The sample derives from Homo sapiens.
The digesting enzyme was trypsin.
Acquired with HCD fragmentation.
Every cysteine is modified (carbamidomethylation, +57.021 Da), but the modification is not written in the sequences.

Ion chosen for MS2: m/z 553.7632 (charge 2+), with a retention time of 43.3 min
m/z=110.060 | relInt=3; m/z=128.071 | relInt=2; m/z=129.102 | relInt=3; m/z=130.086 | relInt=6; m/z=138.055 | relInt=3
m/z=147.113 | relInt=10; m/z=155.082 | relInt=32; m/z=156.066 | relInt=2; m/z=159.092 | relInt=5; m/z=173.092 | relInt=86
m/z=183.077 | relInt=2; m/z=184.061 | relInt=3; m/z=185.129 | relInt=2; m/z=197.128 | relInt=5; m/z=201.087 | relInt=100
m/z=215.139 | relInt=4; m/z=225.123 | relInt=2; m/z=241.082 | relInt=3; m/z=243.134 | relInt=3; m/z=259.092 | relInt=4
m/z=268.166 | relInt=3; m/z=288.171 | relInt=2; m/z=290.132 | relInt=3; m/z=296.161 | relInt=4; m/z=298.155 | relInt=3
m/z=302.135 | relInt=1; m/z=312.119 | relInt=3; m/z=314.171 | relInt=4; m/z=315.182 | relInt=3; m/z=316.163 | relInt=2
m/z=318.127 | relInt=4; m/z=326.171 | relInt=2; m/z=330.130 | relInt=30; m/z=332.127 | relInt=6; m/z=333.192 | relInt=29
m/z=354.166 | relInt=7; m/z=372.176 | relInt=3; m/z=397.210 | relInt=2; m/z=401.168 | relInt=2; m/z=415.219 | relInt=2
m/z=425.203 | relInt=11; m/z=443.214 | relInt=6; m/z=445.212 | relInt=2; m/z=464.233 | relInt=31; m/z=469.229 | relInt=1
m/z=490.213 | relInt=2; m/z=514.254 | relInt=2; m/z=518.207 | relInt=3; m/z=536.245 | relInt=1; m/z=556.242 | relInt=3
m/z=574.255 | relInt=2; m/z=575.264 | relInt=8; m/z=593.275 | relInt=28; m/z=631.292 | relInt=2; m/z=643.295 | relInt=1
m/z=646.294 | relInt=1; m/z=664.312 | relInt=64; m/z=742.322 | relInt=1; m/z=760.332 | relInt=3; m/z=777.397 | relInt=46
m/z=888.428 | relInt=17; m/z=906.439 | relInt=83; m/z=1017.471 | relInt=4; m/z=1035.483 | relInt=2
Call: AEELAQ(deam)MWK
Probability correct: 99%
Molecular formula: C49H75N11O16S; Monoisotopic mass: 1105.5114 Da; Error: +0.4 ppm; Backbone bonds with an ion: 8 of 8
Fragment ions:
147.11,y1
333.19,y2
464.23,y3
593.28,y4
664.31,y5
777.40,y6
906.44,y7
1035.48,y8
201.09,b2
330.13,b3
443.21,b4
514.25,b5
643.30,b6
129.10,y1-H2O
130.09,y1-NH3
315.18,y2-H2O
316.16,y2-NH3
575.26,y4-H2O
888.43,y7-H2O
445.21,y7-NH3^2
1017.47,y8-H2O
183.08,b2-H2O
312.12,b3-H2O
425.20,b4-H2O
173.09,a2
302.14,a3
415.22,a4
185.13,internal-LA
215.14,internal-EL-CO
225.12,internal-EL-H2O
241.08,internal-EE-H2O
243.13,internal-EL
259.09,internal-EE
290.13,internal-MW-CO
296.16,internal-ELA-H2O
314.17,internal-ELA
318.13,internal-MW
332.13,internal-AQ(deam)M
354.17,internal-EEL-H2O
372.18,internal-EEL
518.21,internal-AQ(deam)MW
159.09,imm W